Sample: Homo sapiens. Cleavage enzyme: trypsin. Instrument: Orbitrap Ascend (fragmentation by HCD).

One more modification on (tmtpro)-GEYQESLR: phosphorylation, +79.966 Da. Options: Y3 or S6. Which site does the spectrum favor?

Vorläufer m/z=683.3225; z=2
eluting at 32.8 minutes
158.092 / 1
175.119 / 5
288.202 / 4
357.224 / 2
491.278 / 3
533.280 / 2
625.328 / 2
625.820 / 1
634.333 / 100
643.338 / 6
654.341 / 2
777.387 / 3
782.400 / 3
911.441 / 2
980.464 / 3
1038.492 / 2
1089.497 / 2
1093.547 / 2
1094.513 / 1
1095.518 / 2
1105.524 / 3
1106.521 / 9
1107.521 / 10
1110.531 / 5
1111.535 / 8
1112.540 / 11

S6 bears the modification, and the peptide is (tmtpro)-GEYQES(ph)LR. Localization to S6 is in line with b(3) at 654.341, b(4) at 782.400 and b(5) at 911.441; localization to Y3 is not.

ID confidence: 0.99
Explained peaks:
- y(1)-17, 158.092
- y(1), 175.119
- y(2), 288.202
- y(3)-98, 357.224
- b(2), 491.278
- prec-98(2+), 634.333
- b(3), 654.341
- y(6)-98, 777.387
- b(4), 782.400
- b(5), 911.441
- b(6)-98, 980.464
- b(7)-98, 1093.547